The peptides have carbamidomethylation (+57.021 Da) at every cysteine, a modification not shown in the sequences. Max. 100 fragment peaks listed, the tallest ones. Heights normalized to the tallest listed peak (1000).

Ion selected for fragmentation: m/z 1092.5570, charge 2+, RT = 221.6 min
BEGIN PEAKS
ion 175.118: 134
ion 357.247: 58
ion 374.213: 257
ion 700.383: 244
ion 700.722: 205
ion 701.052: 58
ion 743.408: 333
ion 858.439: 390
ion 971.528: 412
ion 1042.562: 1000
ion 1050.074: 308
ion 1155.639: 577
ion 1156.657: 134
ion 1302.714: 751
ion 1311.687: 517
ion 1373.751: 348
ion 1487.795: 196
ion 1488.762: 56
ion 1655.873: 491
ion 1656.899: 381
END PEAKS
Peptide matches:
1. ALNDDPANAFLALDQQIAQR [0.99]
Formula: C94H150N28O32; Calculated monoisotopic mass: 2183.0971 Da; Precursor mass error: +1.1 ppm; Matched intensity: 71%; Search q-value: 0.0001; Precursor neutral mass: 2183.099 Da; Order taken from the database: A1-D5, P6-A7, Q15-I17, A18-Q19
Ions assigned:
175.118 y1
374.213 y3
743.408 y6
858.439 y7
971.528 y8
1042.562 y9
1155.639 y10
1302.714 y11
1373.751 y12
1487.795 y13
1655.873 y15

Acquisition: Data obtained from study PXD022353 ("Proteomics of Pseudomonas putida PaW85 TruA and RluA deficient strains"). Species of origin: Pseudomonas putida KT2440. Protein cleavage by trypsin. MS instrument: LTQ Orbitrap XL.